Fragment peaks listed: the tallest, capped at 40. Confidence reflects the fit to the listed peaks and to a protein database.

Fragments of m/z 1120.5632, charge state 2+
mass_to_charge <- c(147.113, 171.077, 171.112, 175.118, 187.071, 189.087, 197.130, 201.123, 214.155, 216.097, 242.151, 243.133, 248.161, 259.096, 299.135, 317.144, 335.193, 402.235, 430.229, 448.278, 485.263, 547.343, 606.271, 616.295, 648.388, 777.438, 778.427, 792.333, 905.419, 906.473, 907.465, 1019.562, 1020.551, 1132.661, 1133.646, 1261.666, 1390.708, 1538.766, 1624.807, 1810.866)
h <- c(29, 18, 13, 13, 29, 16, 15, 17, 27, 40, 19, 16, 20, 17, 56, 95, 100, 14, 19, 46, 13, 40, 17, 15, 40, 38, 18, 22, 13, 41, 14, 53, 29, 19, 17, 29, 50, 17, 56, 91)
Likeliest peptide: TSQIGESFEEILEETVISTK (99%)
Chemical formula: C97H158N22O38
Monoisotopic mass: 2239.1107 Da
Matched intensity: 85%
Fragment matches:
147.113	y1
248.161	y2
335.193	y3
448.278	y4
547.343	y5
648.388	y6
777.438	y7
906.473	y8
1019.562	y9
1132.661	y10
1261.666	y11
1390.708	y12
1624.807	y14
1810.866	y16
189.087	b2
317.144	b3
430.229	b4
616.295	b6
171.077	b2-H2O
299.135	b3-H2O
402.235	a4
171.112	int(IG)
187.071	int(GE)
201.123	int(TV)
214.155	int(QI-CO)
216.097	int(SQ)
242.151	int(QI)
243.133	int(EI)
485.263	int(EEIL)

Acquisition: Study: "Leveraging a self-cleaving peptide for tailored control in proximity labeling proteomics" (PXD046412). Species: Homo sapiens. Sample details: material: cells; extract: streptavidin pull-down of biotinylated proteins. The peptides come from proteins digested with trypsin. MS instrument: Q Exactive HF. The peak lists were processed by MaxQuant, which moves fragments of known charge to their 1+ m/z.